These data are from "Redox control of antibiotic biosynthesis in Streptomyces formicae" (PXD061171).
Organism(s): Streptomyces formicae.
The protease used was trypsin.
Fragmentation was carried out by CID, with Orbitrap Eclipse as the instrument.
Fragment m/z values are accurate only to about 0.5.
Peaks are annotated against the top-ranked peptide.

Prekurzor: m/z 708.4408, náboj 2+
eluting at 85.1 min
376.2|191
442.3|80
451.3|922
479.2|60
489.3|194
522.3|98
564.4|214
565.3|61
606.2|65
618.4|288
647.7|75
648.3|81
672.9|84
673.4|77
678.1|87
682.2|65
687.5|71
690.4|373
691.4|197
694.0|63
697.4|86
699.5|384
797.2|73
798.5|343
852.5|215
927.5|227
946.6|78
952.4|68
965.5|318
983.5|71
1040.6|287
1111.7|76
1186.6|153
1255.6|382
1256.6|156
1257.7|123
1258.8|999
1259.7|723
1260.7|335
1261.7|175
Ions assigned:
ion	m/z
y1	451.3
y2	564.4
y4	798.5
y5	927.5
y6	1040.6
b1	376.2
b2	489.3
b3	618.4
b5	852.5
b6	965.5
b4-H2O	687.5
precursor-H2O^2	699.5
y2 13C	565.3
Possible sequences:
1) (+304.21)-ALESFLK(+304.21): 0.99
PTMs: a TMTpro tag on the N-terminus and a TMTpro tag on K7
Monoisotopic mass: 1414.8681 Da
Matched intensity: 43%
Cleavages seen: 5 of 6
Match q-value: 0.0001
Source protein: Sporulation-specific cell division protein SsgB (KY5_1324, A0A291Q408)
Protein positions: 103-109
Organism: Streptomyces formicae
Residues whose order the peaks leave open: S4-F5